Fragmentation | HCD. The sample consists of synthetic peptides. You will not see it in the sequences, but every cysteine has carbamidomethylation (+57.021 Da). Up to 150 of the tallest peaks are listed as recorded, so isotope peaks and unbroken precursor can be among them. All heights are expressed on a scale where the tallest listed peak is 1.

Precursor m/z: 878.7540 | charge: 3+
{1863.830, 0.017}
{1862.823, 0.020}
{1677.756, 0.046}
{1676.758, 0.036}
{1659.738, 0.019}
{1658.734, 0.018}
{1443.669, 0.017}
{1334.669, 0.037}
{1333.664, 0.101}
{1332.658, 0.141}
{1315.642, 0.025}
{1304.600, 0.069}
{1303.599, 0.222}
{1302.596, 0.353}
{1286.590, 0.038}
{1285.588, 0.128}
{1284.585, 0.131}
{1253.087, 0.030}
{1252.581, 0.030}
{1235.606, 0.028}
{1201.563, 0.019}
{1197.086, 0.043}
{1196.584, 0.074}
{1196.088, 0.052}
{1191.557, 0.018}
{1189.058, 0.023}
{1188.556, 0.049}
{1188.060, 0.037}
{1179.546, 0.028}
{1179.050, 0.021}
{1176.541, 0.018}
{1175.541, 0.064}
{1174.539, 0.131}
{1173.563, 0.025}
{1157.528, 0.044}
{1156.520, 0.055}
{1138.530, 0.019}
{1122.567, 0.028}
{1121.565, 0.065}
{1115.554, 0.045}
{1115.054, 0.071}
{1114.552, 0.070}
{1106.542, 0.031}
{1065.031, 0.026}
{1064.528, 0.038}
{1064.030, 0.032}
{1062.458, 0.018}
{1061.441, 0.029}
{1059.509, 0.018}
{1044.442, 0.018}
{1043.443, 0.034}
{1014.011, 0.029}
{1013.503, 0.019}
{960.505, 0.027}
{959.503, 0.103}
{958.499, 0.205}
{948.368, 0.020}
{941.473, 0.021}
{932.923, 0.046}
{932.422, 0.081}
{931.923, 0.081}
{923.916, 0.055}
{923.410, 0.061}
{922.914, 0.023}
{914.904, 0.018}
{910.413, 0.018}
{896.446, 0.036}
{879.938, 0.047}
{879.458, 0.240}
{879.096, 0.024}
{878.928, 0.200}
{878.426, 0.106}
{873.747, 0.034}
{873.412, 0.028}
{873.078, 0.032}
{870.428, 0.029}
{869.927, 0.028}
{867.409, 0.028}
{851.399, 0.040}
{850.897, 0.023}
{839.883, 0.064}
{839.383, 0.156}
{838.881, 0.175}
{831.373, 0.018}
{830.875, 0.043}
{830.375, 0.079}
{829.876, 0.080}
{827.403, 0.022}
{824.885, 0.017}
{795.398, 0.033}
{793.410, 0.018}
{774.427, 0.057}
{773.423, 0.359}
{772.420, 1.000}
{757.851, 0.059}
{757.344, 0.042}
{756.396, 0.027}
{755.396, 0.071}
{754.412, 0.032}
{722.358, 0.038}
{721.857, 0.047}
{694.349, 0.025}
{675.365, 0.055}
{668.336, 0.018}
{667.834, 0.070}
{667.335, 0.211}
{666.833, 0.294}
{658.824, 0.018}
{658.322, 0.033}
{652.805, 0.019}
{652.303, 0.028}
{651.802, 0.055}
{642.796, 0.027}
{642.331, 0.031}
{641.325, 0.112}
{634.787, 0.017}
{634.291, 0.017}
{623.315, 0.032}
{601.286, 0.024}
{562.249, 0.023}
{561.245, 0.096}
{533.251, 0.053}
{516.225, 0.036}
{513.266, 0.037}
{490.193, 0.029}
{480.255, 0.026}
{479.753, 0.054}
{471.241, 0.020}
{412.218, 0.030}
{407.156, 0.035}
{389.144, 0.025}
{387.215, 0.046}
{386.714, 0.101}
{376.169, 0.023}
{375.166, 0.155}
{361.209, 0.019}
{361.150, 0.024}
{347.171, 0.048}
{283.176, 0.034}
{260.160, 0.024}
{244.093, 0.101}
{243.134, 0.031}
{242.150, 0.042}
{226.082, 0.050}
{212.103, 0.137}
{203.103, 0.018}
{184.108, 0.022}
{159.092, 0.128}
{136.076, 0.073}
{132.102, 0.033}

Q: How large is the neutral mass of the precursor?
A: 2633.240 Da, obtained as 3 × (m/z − 1.00728).

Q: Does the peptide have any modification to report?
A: The answer is no.

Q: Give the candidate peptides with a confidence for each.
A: ENYTTSDHLLQPNYWPGKETQL
Chance of being right: 99%
Could also be: none

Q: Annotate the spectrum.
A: 772.42 [y7], 773.42 [y7 13C], 1302.60 [b11], 666.83 [y11(2+)], 1303.60 [b11 13C], 667.34 [y11(2+) 13C], 958.50 [y8], 838.88 [b14(2+)], 839.38 [b14(2+) 13C], 375.17 [internal-PNY], 1332.66 [y11], 212.10 [internal-PN], 1284.59 [b11-H2O], 1174.54 [b10], 1285.59 [b11-H2O 13C], 159.09 [immonium W], 641.33 [internal-PGKETQ], 959.50 [y8 13C], 386.71 [y7(2+)], 244.09 [b2], 1333.66 [y11 13C], 561.25 [internal-PNYW], 932.42 [b15(2+) 13C], 931.92 [b15(2+)], 829.88 [b14-H2O(2+)], 830.38 [b14-H2O(2+) 13C], 1196.58 [y20(2+) 13C], 136.08 [immonium Y], 755.40 [y7-NH3], 1115.05 [y19(2+) 13C], 667.83 [y11(2+) 13C2], 1114.55 [y19(2+)], 1304.60 [b11 13C2], 1121.57 [y9], 839.88 [b14(2+) 13C2], 1175.54 [b10 13C], 923.41 [b15-NH3(2+)], 757.85 [b13(2+) 13C], 774.43 [y7 13C2], 1156.52 [b10-H2O], 651.80 [b11(2+)], 675.37 [y6], 923.92 [b15-NH3(2+) 13C], 479.75 [y8(2+)], 1196.09 [y20(2+)], 226.08 [b2-H2O], 1188.56 [b20(2+) 13C], 721.86 [y12-H2O(2+)], 1677.76 [b14 13C], 387.22 [y7(2+) 13C], 932.92 [b15(2+) 13C2], 1115.55 [y19(2+) 13C2], 1157.53 [b10-H2O 13C], 1197.09 [y20(2+) 13C2], 830.88 [b14-H2O(2+) 13C2], 242.15 [y2-H2O], 757.34 [b13(2+)], 1064.53 [y18(2+) 13C], 722.36 [y12-H2O(2+) 13C], 1286.59 [b11-H2O 13C2], 513.27 [internal-PGKET], 1334.67 [y11 13C2], 1188.06 [b20(2+)], 1676.76 [b14], 407.16 [b3], 283.18 [internal-PGK], 1043.44 [b9-H2O], 873.75 [parent-NH3(3+) 13C2], 132.10 [y1], 658.32 [y11-NH3(2+)], 873.08 [parent-NH3(3+)], 1064.03 [y18(2+)], 754.41 [y7-H2O], 243.13 [y2-NH3], 642.33 [internal-PGKETQ 13C], 412.22 [internal-PGKE], 490.19 [b4-H2O], 1014.01 [y17(2+) 13C], 873.41 [parent-NH3(3+) 13C], 652.30 [b11(2+) 13C], 1179.55 [b20-H2O(2+) 13C], 1235.61 [y10], 1122.57 [y9 13C], 756.40 [y7-NH3 13C], 960.51 [y8 13C2], 642.80 [b11-H2O(2+)], 1065.03 [y18(2+) 13C2], 480.26 [y8(2+) 13C], 389.14 [b3-H2O], 1315.64 [y11-NH3], 260.16 [y2], 922.91 [b15-H2O(2+)], 562.25 [internal-PNYW 13C], 1189.06 [b20(2+) 13C2], 376.17 [internal-PNY 13C], 184.11 [internal-PN-CO], 1179.05 [b20-H2O(2+)], 941.47 [y8-NH3], 948.37 [b8], 1862.82 [b15], 471.24 [y8-NH3(2+)], 361.21 [y3], 1013.50 [y17(2+)], 1659.74 [b14-H2O 13C], 652.81 [b11(2+) 13C2], 658.82 [y11-NH3(2+) 13C], 1658.73 [b14-H2O], 1176.54 [b10 13C2], 1044.44 [b9-H2O 13C], 203.10 [internal-TT], 831.37 [b14-H2O(2+) 13C3], 668.34 [y11(2+) 13C3], 1863.83 [b15 13C]

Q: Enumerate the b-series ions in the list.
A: b2, b3, b8, b10, b11, b13, b14, b15 and b20.

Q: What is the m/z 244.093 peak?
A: m/z: 244.093 | Ion: b2 | Description: the first 2 residues (EN), charge 1+

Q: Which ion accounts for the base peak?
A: m/z 772.420 corresponds to y7, i.e. the last 7 residues (PGKETQL), charge 1+.

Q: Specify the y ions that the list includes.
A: y1, y2, y3, y6, y7, y8, y9, y10, y11, y17, y18, y19 and y20.